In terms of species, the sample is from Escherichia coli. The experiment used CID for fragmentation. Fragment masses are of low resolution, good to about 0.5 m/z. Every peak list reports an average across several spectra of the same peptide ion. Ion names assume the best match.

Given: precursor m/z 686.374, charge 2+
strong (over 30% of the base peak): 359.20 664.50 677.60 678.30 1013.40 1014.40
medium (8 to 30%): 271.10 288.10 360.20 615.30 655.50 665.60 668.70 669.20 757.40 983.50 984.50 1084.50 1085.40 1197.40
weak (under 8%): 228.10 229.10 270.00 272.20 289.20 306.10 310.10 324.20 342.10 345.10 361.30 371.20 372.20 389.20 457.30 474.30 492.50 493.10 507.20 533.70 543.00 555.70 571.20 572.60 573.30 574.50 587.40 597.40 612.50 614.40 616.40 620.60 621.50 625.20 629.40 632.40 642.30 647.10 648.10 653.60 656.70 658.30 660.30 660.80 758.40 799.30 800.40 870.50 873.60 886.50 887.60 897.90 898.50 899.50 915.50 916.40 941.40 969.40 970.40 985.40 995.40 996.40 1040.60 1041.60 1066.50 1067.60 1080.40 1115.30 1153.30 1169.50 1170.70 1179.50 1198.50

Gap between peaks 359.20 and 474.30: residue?
The residue mass of aspartate (D) is 115.03, which matches the gap of 115.10.

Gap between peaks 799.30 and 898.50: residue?
A difference of 99.20 is observed; it matches valine (V), residue mass 99.07.

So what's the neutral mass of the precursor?
1370.733 Da, from (m/z − 1.00728) × 2.

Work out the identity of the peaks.
359.20 y3 +AIR
474.30 y4 +D
573.30 y5 +V
757.40 y7 +AL
886.50 y8 +E
983.50 y9 +P
389.20 b3 +MRT
615.30 b5 +PE
799.30 b7 +AL
898.50 b8 +V
1013.40 b9 +D
1197.40 b11 +AI
995.40 b9-H2O
658.30 a6
271.10 b2-NH3 or y2-NH3
288.10 b2 or y2
669.20 b6-NH3 or y6-NH3
1084.50 b10 or y10
677.60 precursor-H2O 2+
678.30 precursor-NH3 2+
360.20 y3 iso1
616.40 b5 iso1
758.40 y7 iso1
800.40 b7 iso1
887.60 y8 iso1
899.50 b8 iso1
984.50 y9 iso1
1014.40 b9 iso1
1198.50 b11 iso1

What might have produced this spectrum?
1. MRTPEALVDAIR | 99%

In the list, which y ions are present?
y3, y4, y5, y7, y8 and y9.

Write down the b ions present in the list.
b3, b5, b7, b8, b9 and b11.

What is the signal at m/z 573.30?
Identity of m/z 573.30: y5 - the last 5 residues (VDAIR), charge 1+.

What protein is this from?
Uncharacterized protein YafE (yafE, P30866), residues 161 to 172.